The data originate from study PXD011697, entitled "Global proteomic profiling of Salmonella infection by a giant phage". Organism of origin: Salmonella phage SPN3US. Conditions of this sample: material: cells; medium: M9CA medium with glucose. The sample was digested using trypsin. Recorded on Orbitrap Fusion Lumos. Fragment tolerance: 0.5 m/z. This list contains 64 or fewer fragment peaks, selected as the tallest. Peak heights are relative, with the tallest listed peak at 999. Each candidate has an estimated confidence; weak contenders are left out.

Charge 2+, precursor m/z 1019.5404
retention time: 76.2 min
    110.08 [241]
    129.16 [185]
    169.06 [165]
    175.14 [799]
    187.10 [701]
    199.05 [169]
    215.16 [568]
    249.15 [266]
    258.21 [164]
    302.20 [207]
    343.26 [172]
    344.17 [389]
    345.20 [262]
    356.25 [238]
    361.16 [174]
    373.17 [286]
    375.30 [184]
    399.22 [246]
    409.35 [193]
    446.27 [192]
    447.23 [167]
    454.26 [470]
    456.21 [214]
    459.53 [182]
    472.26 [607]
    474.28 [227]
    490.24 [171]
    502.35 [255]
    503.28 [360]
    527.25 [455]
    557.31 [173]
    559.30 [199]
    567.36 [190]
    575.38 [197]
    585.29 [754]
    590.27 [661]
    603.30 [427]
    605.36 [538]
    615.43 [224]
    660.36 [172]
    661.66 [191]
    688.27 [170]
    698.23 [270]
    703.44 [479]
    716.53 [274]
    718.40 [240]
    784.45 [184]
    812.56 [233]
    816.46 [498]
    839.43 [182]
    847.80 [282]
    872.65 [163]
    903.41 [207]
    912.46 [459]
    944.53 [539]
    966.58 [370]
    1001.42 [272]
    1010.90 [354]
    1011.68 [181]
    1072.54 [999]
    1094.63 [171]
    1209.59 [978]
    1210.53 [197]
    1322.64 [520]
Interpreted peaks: imm H (110.08); y1 (175.14); a2 (187.10); b2 (215.16); b3 (344.17); y3 (375.30); y4 (446.27); b5-H2O (454.26); b5 (472.26); y5 (503.28); a6 (575.38); b6-H2O (585.29); y6 (590.27); b6 (603.30); y11^2 (605.36); y7 (703.44); b7 (716.53); y13^2 (718.40); y15^2 (812.56); y8 (816.46); y17^2 (912.46); y9 (944.53); b9 (966.58); p-H2O^2 (1010.90); y10 (1072.54); b10 (1094.63); y11 (1209.59); y11+i (1210.53); y12 (1322.64)
Interpretation: TIEAGMILHQQLLSGAAER (0.99)
Formula: C87H148N26O28S | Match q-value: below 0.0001 | Residues the ladder does not order: T1-I2, A17-E18